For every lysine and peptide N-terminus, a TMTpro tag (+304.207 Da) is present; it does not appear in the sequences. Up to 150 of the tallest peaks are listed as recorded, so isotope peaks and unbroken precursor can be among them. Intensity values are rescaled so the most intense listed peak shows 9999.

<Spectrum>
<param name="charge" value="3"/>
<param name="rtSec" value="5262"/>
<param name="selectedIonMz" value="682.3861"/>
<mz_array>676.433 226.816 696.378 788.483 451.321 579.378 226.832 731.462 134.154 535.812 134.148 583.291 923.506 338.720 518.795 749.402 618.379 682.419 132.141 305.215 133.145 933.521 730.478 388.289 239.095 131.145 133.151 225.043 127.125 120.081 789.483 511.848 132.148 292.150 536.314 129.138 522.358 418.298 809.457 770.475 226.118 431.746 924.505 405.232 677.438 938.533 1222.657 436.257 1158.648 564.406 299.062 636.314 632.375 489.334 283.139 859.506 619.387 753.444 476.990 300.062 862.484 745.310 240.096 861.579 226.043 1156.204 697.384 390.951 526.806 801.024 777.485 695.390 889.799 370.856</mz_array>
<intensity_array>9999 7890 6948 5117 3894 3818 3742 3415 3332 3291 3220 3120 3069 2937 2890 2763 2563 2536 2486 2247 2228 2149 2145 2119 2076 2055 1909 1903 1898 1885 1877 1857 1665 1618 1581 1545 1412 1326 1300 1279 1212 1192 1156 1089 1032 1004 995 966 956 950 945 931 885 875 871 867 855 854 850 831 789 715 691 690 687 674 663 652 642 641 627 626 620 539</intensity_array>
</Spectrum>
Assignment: MM(+15.99)ILNLADFPGAK, 90%; alternatively M(+15.99)MILNLADFPGAK, 5%
Mods: oxidation on M2 | Calculated monoisotopic mass: 2044.1346 Da | Precursor error: +0.9 ppm | Share of listed intensity explained: 49% | Protein match: Lipoprotein (Bd2371, Q6MKL7) | Residues the ladder does not order: L6-A7
Peak identities (top candidate):
| m/z | ion |
|---|---|
| 676.433 | y4 |
| 696.378 | b3 |
| 451.321 | y1 |
| 579.378 | y3 |
| 134.154 | reporter ion |
| 134.148 | reporter ion |
| 583.291 | b2 |
| 923.506 | b5 |
| 338.720 | y4^2 |
| 132.141 | reporter ion |
| 305.215 | cleaved tag |
| 133.145 | reporter ion |
| 131.145 | reporter ion |
| 133.151 | reporter ion |
| 127.125 | reporter ion |
| 120.081 | immonium F |
| 132.148 | reporter ion |
| 129.138 | reporter ion |
| 522.358 | y2 |
| 809.457 | b4 |
| 226.118 | int. PGA |
| 924.505 | b5 M+1 |
| 677.438 | y4 M+1 |
| 938.533 | y6 |
| 1222.657 | b8 |
| 436.257 | b1 |
| 1158.648 | b8-CH4SO |
| 632.375 | b3-CH4SO |
| 859.506 | b5-CH4SO |
| 697.384 | b3 M+1 |

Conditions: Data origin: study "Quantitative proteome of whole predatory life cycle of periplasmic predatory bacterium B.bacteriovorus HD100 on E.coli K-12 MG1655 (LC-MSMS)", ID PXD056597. Sample from Bdellovibrio bacteriovorus HD100. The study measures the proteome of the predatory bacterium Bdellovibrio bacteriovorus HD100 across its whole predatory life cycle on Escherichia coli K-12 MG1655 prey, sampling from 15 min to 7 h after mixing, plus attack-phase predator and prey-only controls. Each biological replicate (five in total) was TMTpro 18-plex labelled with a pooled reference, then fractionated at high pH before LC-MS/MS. The digesting enzyme was trypsin. Acquisition was done on Orbitrap Fusion Lumos.